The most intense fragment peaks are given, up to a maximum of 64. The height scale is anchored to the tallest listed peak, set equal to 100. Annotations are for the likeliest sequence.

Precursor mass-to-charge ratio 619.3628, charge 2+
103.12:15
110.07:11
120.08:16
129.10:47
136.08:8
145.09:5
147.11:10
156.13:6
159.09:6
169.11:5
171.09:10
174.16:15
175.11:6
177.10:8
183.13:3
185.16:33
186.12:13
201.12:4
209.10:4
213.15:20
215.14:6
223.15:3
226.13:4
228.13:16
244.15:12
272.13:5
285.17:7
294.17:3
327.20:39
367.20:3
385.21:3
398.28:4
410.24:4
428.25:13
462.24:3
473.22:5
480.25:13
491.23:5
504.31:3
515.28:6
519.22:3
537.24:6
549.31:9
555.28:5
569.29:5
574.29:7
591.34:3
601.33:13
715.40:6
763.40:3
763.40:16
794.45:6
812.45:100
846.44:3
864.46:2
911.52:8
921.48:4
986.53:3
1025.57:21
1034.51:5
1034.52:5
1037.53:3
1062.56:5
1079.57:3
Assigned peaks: y1-H2O = 129.10, internal SPS = 272.13, b3 = 327.20, internal PSLS = 385.21, y4-H2O = 410.24, y4 = 428.25, y5 = 515.28, internal PSLSPS = 569.29, y7 = 715.40, y8-H2O = 794.45, y8 = 812.45, y9 = 911.52, y10 = 1025.57
Proposed peptide: VINVPSLSPSPK (0.99)
Modified residues: none | Precursor error: +2.6 ppm | Matched intensity: 41% | Cleavages seen: 6 of 11 | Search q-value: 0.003 | Measured neutral mass: 1236.711 Da | Residues the ladder does not order: V1-I2, S6-L7, P9-K12

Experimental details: The protease here was trypsin.